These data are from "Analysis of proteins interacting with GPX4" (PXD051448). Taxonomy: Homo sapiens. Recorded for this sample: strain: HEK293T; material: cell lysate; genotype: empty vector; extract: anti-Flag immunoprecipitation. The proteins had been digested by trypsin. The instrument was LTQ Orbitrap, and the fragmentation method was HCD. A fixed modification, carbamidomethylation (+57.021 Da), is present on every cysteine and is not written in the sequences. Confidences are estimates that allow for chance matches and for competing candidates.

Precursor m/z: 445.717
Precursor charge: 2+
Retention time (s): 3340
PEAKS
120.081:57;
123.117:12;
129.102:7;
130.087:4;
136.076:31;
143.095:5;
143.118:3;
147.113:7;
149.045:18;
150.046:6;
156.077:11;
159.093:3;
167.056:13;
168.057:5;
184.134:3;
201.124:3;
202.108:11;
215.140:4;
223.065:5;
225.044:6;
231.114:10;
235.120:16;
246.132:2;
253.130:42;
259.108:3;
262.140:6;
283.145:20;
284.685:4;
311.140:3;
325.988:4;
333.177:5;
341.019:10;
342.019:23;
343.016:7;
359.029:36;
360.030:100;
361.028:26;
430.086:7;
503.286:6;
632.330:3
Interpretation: [-17.0265]-QFEGLADK
Posterior probability: 99%
Other contenders: n/a
PTMs: cyclisation to pyroglutamate on the N-terminus
Formula: C40H59N9O14
Theoretical neutral mass: 889.4181 Da
Explained intensity: 20%
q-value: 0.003
Organism: Homo sapiens
Neutral mass: 889.419 Da
Assignments: 120.081 [Imm-F] | 129.102 [y1-H2O] | 130.087 [y1-NH3] | 147.113 [y1] | 231.114 [a2] | 259.108 [b2] | 262.140 [y2] | 333.177 [y3] | 503.286 [y5] | 632.330 [y6]